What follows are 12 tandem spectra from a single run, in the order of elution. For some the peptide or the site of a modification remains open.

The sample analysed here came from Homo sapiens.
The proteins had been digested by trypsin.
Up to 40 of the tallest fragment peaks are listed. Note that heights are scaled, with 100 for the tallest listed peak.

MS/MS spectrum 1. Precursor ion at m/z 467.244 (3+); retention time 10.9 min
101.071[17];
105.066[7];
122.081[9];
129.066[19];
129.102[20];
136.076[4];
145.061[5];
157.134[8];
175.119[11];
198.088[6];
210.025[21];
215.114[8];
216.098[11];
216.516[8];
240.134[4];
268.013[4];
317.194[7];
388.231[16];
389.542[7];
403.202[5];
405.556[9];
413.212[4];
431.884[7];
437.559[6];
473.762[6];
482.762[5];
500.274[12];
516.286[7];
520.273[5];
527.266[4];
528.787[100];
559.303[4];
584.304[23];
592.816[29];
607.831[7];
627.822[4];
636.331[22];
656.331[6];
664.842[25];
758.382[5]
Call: AGSQGGR[+28.0313]GGGAQAAAR, strong, 85% / something else, very weak, 15%
What each peak is: a2+ at 101.071; b2+ at 129.066; internal GS at 145.061; y1+ at 175.119; b3-H2O+ at 198.088; b3+ at 216.098; y3+ at 317.194; y4+ at 388.231; y11++ at 500.274; y5+ at 516.286; y12-NH3++ at 520.273; y12++ at 528.787; y13-NH3++ at 584.304; y13++ at 592.816; y14-NH3++ at 627.822; y14++ at 636.331; y15-NH3++ at 656.331; y15++ at 664.842

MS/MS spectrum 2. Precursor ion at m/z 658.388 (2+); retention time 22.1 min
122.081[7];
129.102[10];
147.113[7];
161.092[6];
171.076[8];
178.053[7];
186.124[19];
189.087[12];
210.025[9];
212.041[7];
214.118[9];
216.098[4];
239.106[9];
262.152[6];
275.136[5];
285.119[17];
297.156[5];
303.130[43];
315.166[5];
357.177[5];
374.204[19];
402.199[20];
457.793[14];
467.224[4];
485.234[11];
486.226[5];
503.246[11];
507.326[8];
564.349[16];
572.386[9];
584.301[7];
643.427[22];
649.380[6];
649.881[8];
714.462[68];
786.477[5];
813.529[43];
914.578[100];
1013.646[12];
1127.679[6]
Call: STNVTVAAAR[+28.0313]GIK, strong, 85% / something else, very weak, 15%
What each peak is: y1-H2O+ at 129.102; y1+ at 147.113; a2+ at 161.092; b2-H2O+ at 171.076; internal NV-CO at 186.124; b2+ at 189.087; internal NV at 214.118; internal TN at 216.098; a3+ at 275.136; b3-H2O+ at 285.119; internal TNV-H2O at 297.156; b3+ at 303.130; internal TNV at 315.166; a4+ at 374.204; b4+ at 402.199; y9++ at 457.793; b5-H2O+ at 485.234; b5+ at 503.246; y10++ at 507.326; y11++ at 564.349; y5+ at 572.386; b6-H2O+ at 584.301; y6+ at 643.427; prec-H2O++ at 649.380; prec-NH3++ at 649.881; y7+ at 714.462; y8+ at 813.529; y9+ at 914.578; y10+ at 1013.646; y11+ at 1127.679

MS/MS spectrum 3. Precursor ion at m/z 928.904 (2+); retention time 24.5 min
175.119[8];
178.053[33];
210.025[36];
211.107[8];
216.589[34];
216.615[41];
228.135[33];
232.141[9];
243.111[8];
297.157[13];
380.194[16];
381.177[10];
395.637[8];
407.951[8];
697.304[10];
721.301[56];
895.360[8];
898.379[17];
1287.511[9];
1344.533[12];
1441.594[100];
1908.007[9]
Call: LNSTPGGGSGMGGSGMGGYGR, strong, 90%
What each peak is: y1+ at 175.119; b2-NH3+ at 211.107; b2+ at 228.135; y2+ at 232.141; b3-H2O+ at 297.157; y7+ at 697.304; y17++ at 721.301; y10+ at 898.379; y15+ at 1287.511; y16+ at 1344.533; y17+ at 1441.594

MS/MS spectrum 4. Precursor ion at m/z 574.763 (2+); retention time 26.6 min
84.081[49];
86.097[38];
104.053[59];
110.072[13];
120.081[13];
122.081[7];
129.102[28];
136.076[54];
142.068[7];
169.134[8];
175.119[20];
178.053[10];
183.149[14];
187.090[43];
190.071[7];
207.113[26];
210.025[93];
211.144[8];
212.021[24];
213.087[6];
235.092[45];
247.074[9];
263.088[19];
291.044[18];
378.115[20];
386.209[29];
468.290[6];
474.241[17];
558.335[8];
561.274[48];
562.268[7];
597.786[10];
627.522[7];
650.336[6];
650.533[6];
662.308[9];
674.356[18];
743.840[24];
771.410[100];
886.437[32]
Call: MMDPLSGQNR, very strong, 99%
What each peak is: immonium L/I at 86.097; immonium M at 104.053; y1+ at 175.119; internal PL-CO at 183.149; internal PL at 211.144; internal DP at 213.087; a2+ at 235.092; internal MD at 247.074; b2+ at 263.088; b3+ at 378.115; y7++ at 386.209; y4+ at 474.241; y5+ at 561.274; y6+ at 674.356; y7+ at 771.410; y8+ at 886.437

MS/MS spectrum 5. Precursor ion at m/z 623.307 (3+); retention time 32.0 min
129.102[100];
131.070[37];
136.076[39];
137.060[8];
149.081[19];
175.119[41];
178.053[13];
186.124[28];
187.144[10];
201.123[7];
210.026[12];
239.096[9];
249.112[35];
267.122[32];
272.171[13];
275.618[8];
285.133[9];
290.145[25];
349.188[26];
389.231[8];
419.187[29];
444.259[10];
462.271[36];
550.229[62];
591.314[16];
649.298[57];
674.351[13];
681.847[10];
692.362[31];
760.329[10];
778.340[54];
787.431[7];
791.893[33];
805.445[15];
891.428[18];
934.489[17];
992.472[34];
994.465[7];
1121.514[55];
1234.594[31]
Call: KM[+15.9949]KLISNGGDSAVEMDR isolated at M+1, strong, 85% / something else, very weak, 15%
What each peak is: y1+ at 175.119; y4++ at 275.618; y2+ at 290.145; y4+ at 550.229; y5+ at 649.298

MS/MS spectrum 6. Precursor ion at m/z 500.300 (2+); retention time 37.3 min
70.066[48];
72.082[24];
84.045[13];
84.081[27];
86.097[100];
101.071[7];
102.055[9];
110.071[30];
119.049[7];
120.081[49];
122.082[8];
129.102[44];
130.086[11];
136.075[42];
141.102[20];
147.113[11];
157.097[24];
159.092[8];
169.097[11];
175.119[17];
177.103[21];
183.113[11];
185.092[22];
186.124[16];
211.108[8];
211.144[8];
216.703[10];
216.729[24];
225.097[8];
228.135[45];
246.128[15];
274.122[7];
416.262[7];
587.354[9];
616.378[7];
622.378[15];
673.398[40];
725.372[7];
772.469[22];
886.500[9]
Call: INVGSLLQR, very strong, 99%
What each peak is: immonium V at 72.082; immonium Q-NH3 at 84.045; immonium L/I at 86.097; immonium Q at 101.071; y1+ at 175.119; b2-NH3+ at 211.108; b2+ at 228.135; y3+ at 416.262; y5+ at 616.378; y6+ at 673.398; y7+ at 772.469

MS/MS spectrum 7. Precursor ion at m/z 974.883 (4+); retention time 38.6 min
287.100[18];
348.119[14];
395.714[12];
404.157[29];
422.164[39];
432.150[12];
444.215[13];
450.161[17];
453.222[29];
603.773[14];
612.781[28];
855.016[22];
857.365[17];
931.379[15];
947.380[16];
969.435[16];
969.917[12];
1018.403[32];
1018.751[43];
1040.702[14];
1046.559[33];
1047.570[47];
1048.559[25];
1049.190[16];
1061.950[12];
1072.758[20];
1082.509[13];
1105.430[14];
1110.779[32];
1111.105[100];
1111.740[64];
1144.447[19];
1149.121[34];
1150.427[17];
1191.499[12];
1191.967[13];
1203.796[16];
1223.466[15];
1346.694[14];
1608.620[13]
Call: GGDGYDGGYGGFDDYGGYNNYGYGNDGFDDRMRDGR isolated at M+2, moderate, 80% / something else, very weak, 20%
What each peak is: b4+ at 287.100; y6++ at 395.714; a5+ at 422.164; b5-H2O+ at 432.150; y7-H2O++ at 444.215; b5+ at 450.161; y7++ at 453.222; y10-H2O++ at 603.773; y10++ at 612.781; y15-NH3++ at 857.365; y24+++ at 931.379; y27+++ at 1018.403; y28+++ at 1072.758; y30+++ at 1110.779; y30+++ isotope at 1111.105; y31+++ at 1149.121; y21-NH3++ at 1191.499; y28++ at 1608.620

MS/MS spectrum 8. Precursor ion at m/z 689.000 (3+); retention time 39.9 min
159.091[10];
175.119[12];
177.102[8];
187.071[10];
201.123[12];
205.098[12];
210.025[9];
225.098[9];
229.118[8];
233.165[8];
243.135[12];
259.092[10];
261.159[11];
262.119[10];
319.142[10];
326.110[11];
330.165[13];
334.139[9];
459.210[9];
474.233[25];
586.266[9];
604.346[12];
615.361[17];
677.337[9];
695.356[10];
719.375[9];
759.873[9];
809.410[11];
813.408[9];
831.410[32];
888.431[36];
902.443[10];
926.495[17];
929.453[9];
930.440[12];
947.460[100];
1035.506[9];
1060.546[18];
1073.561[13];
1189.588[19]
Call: GGFGEVESIELPMDNKTNK, very strong, 99%
What each peak is: internal GF-CO at 177.102; internal GE at 187.071; internal SI at 201.123; internal GF at 205.098; internal EV at 229.118; internal IE at 243.135; y2+ at 261.159; b3+ at 262.119; b4+ at 319.142; internal ESI at 330.165; internal FGE at 334.139; internal ESIE at 459.210; y8++ at 474.233; internal PMDNK at 586.266; y5+ at 604.346; y12++ at 695.356; y6+ at 719.375; y13++ at 759.873; y14++ at 809.410; y16++ at 902.443; y8-H2O+ at 929.453; y8-NH3+ at 930.440; y8+ at 947.460; y9+ at 1060.546; y10+ at 1189.588

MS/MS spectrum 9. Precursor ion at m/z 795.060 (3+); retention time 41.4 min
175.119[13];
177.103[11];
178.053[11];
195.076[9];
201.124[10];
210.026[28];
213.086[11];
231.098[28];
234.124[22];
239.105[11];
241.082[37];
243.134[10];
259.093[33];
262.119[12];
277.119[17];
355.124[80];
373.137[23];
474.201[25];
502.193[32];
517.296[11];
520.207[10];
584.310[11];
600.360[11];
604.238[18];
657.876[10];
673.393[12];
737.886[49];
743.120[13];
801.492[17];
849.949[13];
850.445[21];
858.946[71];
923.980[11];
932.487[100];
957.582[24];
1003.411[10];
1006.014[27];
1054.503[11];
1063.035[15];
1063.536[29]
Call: EENFFEIC[+57.0215]DELGVKRPSSVK, very strong, 99%
What each peak is: a2+ at 231.098; internal NF-CO at 234.124; b2-H2O+ at 241.082; internal EI at 243.134; b2+ at 259.093; internal NF at 262.119; internal FE at 277.119; b3-H2O+ at 355.124; b3+ at 373.137; b4-H2O+ at 502.193; y5+ at 517.296; b4+ at 520.207; y11++ at 600.360; y12++ at 657.876; y6+ at 673.393; y13++ at 737.886; y7+ at 801.492; y15-H2O++ at 849.949; y15-NH3++ at 850.445; y15++ at 858.946; y16-NH3++ at 923.980; y16++ at 932.487; y9+ at 957.582; y17++ at 1006.014; y18++ at 1063.035; y18++ isotope at 1063.536

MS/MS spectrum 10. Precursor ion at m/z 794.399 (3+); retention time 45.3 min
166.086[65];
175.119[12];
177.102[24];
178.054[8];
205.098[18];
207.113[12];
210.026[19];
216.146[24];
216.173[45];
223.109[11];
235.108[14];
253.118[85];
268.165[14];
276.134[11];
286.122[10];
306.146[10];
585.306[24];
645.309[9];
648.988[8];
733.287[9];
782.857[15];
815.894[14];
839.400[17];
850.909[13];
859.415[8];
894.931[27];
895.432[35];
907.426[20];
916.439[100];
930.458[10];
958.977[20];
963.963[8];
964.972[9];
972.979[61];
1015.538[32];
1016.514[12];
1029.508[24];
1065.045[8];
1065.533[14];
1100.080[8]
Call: GPLPLSSQHRGDADQASNILASF, strong, 90%
What each peak is: y1+ at 166.086; y2-H2O+ at 235.108; y2+ at 253.118; b3+ at 268.165; y3-H2O+ at 306.146; b16++ at 815.894; b17-NH3++ at 850.909; b17++ at 859.415; b18-H2O++ at 907.426; b18++ at 916.439; b19-H2O++ at 963.963; b19++ at 972.979; b20++ at 1029.508; b21++ at 1065.045; y10+ at 1065.533

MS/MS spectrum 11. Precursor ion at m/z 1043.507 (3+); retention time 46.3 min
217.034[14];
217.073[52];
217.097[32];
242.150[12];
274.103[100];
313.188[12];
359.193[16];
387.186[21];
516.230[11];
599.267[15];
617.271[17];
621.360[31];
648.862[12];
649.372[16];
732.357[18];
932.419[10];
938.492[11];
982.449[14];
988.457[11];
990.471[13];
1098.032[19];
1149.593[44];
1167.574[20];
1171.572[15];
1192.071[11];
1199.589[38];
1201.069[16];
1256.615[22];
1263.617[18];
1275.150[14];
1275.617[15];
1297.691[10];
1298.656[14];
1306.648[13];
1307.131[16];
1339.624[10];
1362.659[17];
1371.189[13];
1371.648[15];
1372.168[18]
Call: SDALETLGFLN[+0.9840]HYQM[+15.9949]KNPNGPYPYTLK, very weak, 35% / SDALETLGFLNHYQ[+0.9840]M[+15.9949]KNPNGPYPYTLK, very weak, 35% / SDALETLGFLNHYQM[+15.9949]KN[+0.9840]PNGPYPYTLK, very weak, 10% / something else, very weak, 20%
What each peak is for the first candidate: b3+ at 274.103; a4+ at 359.193; b4+ at 387.186; b5+ at 516.230; b6-H2O+ at 599.267; b6+ at 617.271; y5+ at 621.360; y8+ at 938.492; b17++ at 990.471; y18++ at 1098.032; y10+ at 1149.593; y19++ at 1171.572; y21++ at 1256.615; y11+ at 1263.617; y22-CH4SO++ at 1275.150; y22++ at 1307.131; y23-H2O++ at 1362.659; y23++ at 1371.648

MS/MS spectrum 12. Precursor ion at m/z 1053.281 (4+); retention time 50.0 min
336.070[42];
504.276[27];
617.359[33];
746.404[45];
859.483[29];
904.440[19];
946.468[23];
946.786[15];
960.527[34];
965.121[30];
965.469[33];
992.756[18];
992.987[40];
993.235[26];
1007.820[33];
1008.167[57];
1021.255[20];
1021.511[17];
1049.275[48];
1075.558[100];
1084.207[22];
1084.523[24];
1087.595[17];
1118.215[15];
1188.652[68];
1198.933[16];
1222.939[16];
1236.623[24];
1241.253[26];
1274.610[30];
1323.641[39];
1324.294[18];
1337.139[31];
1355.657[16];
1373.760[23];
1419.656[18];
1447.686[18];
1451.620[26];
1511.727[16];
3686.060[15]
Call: NITVSWLNEM[+15.9949]NTLFVNNVVNEFNNAQVTVLRNAEER isolated at M+2, very weak, 35% / NITVSW[+15.9949]LNEMNTLFVNNVVNEFNNAQVTVLRNAEER isolated at M+2, very weak, 10% / something else, weak, 55%
What each peak is for the first candidate: y9+ at 1087.595; b12-CH4SO+ at 1355.657; b12+ at 1419.656